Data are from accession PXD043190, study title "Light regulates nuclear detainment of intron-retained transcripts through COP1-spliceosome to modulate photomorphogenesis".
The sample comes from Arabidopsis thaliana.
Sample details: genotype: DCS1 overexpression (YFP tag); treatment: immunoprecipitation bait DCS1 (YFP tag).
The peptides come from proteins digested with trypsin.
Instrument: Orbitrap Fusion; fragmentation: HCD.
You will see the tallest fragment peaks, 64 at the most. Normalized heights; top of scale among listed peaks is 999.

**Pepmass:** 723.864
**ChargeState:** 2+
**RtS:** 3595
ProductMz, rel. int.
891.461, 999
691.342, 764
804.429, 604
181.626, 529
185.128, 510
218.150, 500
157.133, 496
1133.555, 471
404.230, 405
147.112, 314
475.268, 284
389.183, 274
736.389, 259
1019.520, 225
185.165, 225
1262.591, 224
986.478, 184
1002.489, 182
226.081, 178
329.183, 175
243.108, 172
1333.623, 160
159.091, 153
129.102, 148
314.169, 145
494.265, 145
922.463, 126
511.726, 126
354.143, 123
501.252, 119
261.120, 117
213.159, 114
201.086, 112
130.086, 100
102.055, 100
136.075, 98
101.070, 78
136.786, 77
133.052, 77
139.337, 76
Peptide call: LAENQSLSEAWAK (99%)
Chemical formula: C63H99N17O22
Calculated monoisotopic mass: 1445.7151 Da
Matched intensity: 73%
Organism: Arabidopsis thaliana
Measured neutral mass: 1445.713 Da
Order taken from the database: S8-E9
Peak labels:
101.070 Q immonium
102.055 E immonium
129.102 y1-H2O
130.086 y1-NH3
147.112 y1
157.133 a2
159.091 W immonium
185.128 b2
201.086 internal-AE
218.150 y2
243.108 internal-NQ
314.169 b3
329.183 internal-QSL
404.230 y3
475.268 y4
501.252 y9-H2O++
691.342 y6
804.429 y7
891.461 y8
1002.489 y9-NH3
1019.520 y9
1133.555 y10
1262.591 y11
1333.623 y12